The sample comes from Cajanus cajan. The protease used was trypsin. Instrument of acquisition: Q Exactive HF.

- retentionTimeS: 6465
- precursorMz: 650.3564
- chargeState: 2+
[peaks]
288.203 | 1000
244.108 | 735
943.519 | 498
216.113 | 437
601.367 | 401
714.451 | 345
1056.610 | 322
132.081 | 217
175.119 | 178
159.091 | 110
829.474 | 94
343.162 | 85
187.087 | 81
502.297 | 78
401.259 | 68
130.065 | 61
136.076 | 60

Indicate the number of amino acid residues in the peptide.
Residues: 11.

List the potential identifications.
GWLNDIVVDLR (prob. 99%)

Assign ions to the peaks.
- 175.119: y1
- 288.203: y2
- 502.297: y4
- 601.367: y5
- 714.451: y6
- 829.474: y7
- 943.519: y8
- 1056.610: y9
- 244.108: b2
- 216.113: a2
- 343.162: LND internal
- 159.091: Imm-W

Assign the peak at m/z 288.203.
Ion: y2. m/z: 288.203. Corresponds to the last 2 residues (LR), charge 1+.

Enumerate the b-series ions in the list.
b2.

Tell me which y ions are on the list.
y1, y2, y4, y5, y6, y7, y8 and y9.

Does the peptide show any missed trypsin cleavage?
No.